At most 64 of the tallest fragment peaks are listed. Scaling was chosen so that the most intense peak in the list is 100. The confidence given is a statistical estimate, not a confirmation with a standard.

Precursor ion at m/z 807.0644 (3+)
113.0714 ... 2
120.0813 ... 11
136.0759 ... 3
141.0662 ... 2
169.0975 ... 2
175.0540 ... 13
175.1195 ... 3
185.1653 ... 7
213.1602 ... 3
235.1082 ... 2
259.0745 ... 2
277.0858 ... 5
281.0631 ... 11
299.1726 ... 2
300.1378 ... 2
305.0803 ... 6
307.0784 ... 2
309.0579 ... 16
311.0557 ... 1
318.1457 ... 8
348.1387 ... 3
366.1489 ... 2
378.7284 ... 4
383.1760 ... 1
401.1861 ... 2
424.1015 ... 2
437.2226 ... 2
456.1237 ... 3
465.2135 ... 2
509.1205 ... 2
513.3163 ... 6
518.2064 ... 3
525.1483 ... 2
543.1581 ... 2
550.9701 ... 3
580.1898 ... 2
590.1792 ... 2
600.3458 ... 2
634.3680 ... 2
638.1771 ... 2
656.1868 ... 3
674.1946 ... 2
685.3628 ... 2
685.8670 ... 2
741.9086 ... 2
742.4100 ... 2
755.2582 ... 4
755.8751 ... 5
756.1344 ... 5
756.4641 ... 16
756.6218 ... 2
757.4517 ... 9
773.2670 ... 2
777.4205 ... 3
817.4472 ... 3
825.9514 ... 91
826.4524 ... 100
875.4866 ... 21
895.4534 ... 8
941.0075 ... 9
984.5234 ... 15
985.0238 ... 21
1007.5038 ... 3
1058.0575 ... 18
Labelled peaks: y1 at 175.1195 | y4 at 513.3163 | y6²⁺ at 378.7284 | y11²⁺ at 685.3628 | y12²⁺ at 741.9086 | y13²⁺ at 777.4205 | y14²⁺ at 825.9514 | y15²⁺ at 875.4866 | y16²⁺ at 941.0075 | y17²⁺ at 984.5234 | y18²⁺ at 1058.0575 | internal FSM-H2O at 348.1387 | internal FSM at 366.1489 | immonium F at 120.0813 | y11²⁺ iso1 at 685.8670 | y12²⁺ iso1 at 742.4100 | y14²⁺ iso1 at 826.4524 | y17²⁺ iso1 at 985.0238
Interpretation: [Carbamyl]-TC[Carbamidomethyl]FSMVPALQQELDSRPQLR [very strong, 99%]
PTMs: carbamylation on the N-terminus and carbamidomethylation on C2 | Matched intensity: 64% | From protein: Isochorismatase domain-containing protein 2 (ISOC2, Q96AB3) | Residues: 83-102 | Species: Homo sapiens | Measured neutral mass: 2418.171 Da | Order not fixed by the main ion series: T1-C2, Q10-D14, S15-R16, P17-L19

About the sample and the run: Taxonomy: Homo sapiens. Proteins were digested with trypsin. Fragmentation technique: HCD.